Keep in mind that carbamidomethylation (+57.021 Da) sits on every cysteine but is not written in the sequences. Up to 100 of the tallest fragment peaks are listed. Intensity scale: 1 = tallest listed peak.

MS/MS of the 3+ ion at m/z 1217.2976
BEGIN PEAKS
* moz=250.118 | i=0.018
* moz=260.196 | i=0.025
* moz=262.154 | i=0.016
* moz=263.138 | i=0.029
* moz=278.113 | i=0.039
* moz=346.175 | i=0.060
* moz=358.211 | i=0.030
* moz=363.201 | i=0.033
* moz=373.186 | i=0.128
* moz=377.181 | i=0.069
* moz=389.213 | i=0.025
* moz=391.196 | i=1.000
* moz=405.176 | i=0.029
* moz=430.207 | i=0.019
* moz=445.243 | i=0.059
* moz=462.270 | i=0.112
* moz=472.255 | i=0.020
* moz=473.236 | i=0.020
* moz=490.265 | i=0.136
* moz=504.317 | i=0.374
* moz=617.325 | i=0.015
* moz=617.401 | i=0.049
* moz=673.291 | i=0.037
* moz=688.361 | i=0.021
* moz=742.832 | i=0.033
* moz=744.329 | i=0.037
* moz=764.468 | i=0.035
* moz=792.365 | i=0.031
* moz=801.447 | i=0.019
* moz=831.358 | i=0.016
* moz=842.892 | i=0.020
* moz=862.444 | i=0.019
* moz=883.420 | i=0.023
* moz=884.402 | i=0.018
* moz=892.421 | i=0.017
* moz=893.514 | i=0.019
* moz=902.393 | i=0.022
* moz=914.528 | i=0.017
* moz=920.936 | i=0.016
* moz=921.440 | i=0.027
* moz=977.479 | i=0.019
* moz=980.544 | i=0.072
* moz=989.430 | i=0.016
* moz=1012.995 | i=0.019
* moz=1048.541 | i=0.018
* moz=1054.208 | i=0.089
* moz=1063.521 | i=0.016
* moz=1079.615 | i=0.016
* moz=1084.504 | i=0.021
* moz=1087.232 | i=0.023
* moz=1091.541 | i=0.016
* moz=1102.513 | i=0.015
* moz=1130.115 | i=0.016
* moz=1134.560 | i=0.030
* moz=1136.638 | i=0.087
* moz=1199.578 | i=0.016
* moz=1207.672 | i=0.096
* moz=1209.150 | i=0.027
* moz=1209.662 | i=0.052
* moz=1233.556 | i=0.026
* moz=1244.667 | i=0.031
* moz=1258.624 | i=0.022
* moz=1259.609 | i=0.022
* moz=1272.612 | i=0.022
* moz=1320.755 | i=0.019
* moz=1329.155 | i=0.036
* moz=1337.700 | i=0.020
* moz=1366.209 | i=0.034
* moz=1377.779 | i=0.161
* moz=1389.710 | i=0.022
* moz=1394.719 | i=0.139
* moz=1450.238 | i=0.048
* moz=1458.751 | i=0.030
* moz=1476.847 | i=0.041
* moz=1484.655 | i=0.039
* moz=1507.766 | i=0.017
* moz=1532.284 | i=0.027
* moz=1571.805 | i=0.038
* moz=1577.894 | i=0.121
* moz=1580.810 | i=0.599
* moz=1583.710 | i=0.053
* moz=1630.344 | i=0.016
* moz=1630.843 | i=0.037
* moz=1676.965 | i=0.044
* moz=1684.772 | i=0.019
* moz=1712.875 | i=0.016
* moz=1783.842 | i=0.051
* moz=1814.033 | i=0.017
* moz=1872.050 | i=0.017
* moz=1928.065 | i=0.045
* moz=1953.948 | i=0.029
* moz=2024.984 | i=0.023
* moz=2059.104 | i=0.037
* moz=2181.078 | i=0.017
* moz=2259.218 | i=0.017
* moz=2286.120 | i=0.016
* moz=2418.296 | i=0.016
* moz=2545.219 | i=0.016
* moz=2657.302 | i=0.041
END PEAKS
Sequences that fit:
1) INYVPFQGGGEASASIMGGHVTVGIAGVSEFLPFIK, probability 99%
Modified residues: none
Molecular formula: C168H257N41O48S
Calculated monoisotopic mass: 3648.8650 Da
Intensity explained: 75%
From protein: Probable extra-cytoplasmic solute receptor,putative component of transport system, tripartite tricarboxylate transport (TTT) family (H16_A3718, Q0K5E7)
Observed mass: 3648.871 Da
Stretches of unproven order: I1-Y3, G10-E11, S13-A14, S15-I16, P33-F34, I35-K36
Identified fragments:
b3 391.196
y32^2 1580.810
y4 504.317
y13 1377.779
y29^2 1394.719
b4 490.265
b3-H2O 373.186
y15 1577.894
a4 462.270
y11 1207.672
y10 1136.638
y8 980.544
internal-NYV 377.181
y24^2 isotope 1209.662
y5 617.401
y30-NH3^2 1450.238
y19 1928.065
y16 1676.965
y14 1476.847
internal-NY 278.113
y32-H2O^2 1571.805
y33^2 isotope 1630.843
y20 2059.104
y6 764.468
y28^2 1366.209
a3 363.201
y25^2 1244.667
y30^2 1458.751
internal-FLP 358.211
internal-YV 263.138
y31^2 1532.284
y24^2 1209.150
y2 260.196
y33^3 1087.232
b4-H2O 472.255
y27^2 1337.700
b4-NH3 473.236
internal-PFQG 430.207
b7 862.444
y7 893.514
y12 1320.755
internal-NY-CO 250.118
y22 2259.218
y17 1814.033
y33^2 1630.344
y22^2 1130.115
y9 1079.615

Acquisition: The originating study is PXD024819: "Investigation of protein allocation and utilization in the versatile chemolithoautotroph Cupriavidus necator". Material from Cupriavidus necator H16 was analysed. Sample conditions: strain: H16 (DSM 428); genome: GCA_000009285.2; material: whole cells; setting: chemostat steady state; medium: minimal medium, ammonium limitation (fructose carbon source); dilution rate: 0.20 per hour. The digesting enzyme was trypsin. Fragmentation by HCD; spectra measured on Q Exactive HF.